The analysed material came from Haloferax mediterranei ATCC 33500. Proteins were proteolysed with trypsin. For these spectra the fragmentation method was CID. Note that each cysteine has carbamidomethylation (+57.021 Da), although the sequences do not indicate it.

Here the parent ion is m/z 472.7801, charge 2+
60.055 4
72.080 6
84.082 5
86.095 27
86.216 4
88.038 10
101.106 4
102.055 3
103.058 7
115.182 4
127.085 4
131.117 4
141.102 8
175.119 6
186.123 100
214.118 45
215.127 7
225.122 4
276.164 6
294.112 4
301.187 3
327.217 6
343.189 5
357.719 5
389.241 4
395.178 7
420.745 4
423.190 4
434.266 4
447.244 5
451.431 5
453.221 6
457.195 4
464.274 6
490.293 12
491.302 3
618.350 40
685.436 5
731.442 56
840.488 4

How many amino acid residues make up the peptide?
Peptide length = 8 residues.

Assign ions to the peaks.
| m/z | ion |
|---|---|
| 186.123 | a2 |
| 731.442 | y6 |
| 214.118 | b2 |
| 618.350 | y5 |
| 86.095 | imm. L/I |
| 490.293 | y4 |
| 175.119 | y1 |
| 464.274 | p-17(2+) |
| 276.164 | y2 |
| 72.080 | imm. V |
| 389.241 | y3 |

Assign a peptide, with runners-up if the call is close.
#1 NVIQTLTR, almost certain, 99%

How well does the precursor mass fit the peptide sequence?
The calculated value is m/z 472.7798, and the resulting error is +0.6 ppm.

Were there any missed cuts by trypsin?
None were missed.

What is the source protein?
Histidine kinase (kinA6, I3R9Y4), residues 221 to 228.